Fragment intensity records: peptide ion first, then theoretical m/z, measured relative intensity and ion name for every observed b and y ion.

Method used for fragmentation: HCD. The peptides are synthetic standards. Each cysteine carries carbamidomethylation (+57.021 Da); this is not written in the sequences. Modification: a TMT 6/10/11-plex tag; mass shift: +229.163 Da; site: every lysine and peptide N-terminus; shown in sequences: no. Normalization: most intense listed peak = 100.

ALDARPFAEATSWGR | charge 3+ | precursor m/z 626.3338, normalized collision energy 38
175.119	16	y1
232.140	4	y2
301.207	11	b1
378.732	12	b5^2+
414.291	9	b2
418.220	3	y3
505.252	4	y4
529.318	85	b3
536.311	2	b8^2+
561.272	5	y10^2+
600.355	6	b4
600.832	7	b9^2+
606.299	6	y5
636.351	3	b10^2+
639.323	1	y11^2+
674.841	100	y12^2+
677.337	13	y6
686.875	5	b11^2+
730.391	8	b12^2+
732.355	2	y13^2+
788.897	2	y14^2+
806.379	8	y7
851.941	5	b14^2+
877.416	12	y8
1024.485	6	y9
1121.537	26	y10

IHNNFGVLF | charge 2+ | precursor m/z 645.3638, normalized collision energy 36
166.086	6	y1
279.170	9	y2
343.254	6	b1
354.703	65	b4^2+
428.237	20	b5^2+
456.748	100	b6^2+
480.313	13	b2
506.282	3	b7^2+
594.356	9	b3
708.399	11	b4
855.467	6	b5
912.489	32	b6
1011.557	12	b7

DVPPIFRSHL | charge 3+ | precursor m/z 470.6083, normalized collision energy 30
132.102	8	y1
269.161	2	y2
330.185	3	y5^2+
345.197	10	b1
356.193	2	y3
435.253	4	y7^2+
444.266	100	b2
483.780	11	y8^2+
512.294	3	y4
527.816	4	b7^2+
541.318	4	b3
571.332	9	b8^2+
639.861	42	b9^2+
659.362	36	y5
751.455	3	b5
772.446	15	y6
869.499	24	y7